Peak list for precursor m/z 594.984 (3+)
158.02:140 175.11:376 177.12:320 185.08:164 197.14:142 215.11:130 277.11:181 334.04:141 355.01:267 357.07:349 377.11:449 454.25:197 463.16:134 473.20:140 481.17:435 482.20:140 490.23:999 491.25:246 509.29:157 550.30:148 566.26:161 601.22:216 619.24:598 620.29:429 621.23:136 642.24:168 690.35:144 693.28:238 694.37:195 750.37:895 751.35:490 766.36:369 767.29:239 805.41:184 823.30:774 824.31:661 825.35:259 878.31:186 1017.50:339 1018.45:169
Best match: TELHLVGPLGFEISDR
Probability correct: 0.98
Mods: none
Calculated monoisotopic mass: 1781.9312 Da
Explained intensity: 65%
Bond coverage: 9 of 15
Protein match: Putative tRNA (cytidine(34)-2'-O)-methyltransferase (Tery_0238, Q119U9)
Residues: 27-42
Organism: Trichodesmium erythraeum
Order not shown by the fragments: T1-H4, L5-V6, P8-L9, S14-D15
Peaks accounted for:
158.02	y1-17
175.11	y1
377.11	y3
463.16	b4-18
473.20	y4-17
481.17	b4
482.20	b4+i
490.23	y4
491.25	y4+i
509.29	b10^2
566.26	a5
601.22	y5-18
619.24	y5
693.28	b6
750.37	b7
751.35	b7+i
766.36	y6
767.29	y6+i
805.41	b15^2 or y7-18
823.30	y7
1017.50	b10
1018.45	b10+i

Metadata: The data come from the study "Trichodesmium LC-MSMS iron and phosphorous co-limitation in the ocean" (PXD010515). The material is from Trichodesmium erythraeum IMS101. Experimental condition: strain: IMS101. Proteins were subjected to digestion with trypsin. For these measurements the instrument was Orbitrap Fusion. Fragment m/z values are accurate only to about 0.5.